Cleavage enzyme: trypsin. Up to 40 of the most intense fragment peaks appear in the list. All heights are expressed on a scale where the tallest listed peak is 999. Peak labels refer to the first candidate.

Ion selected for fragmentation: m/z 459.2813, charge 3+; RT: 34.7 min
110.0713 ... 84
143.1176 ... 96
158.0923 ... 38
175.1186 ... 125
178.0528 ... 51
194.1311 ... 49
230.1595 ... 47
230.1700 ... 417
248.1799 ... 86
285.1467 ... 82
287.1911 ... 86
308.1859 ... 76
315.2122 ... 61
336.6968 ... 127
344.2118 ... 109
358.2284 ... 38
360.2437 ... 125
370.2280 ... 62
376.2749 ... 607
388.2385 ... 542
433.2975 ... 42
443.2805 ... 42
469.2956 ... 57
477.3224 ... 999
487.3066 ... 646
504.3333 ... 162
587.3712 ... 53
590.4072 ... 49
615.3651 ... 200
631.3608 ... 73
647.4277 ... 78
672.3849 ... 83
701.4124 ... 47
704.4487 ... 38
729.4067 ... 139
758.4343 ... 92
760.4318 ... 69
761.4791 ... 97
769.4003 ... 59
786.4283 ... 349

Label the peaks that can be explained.
376.2749 y1+ +K[+229.1629]; 477.3224 y2+ +T; 590.4072 y3+ +L; 647.4277 y4+ +G; 704.4487 y5+ +G; 287.1911 b1+ +[+229.1629]-G; 388.2385 b2+ +T; 487.3066 b3+ +V; 615.3651 b4+ +Q; 672.3849 b5+ +G; 729.4067 b6+ +G; 786.4283 b7+ +G; 230.1595 y2-H2O++; 315.2122 y4-H2O++; 344.2118 y5-NH3++; 370.2280 b2-H2O+; 469.2956 b3-H2O+; 769.4003 b7-NH3+; 360.2437 a2+; 587.3712 a4+; 701.4124 a6+; 758.4343 a7+; 230.1700 cleaved tag

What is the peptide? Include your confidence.
1) [+229.1629]-GTVQGGGLTK[+229.1629] - almost certain, 99%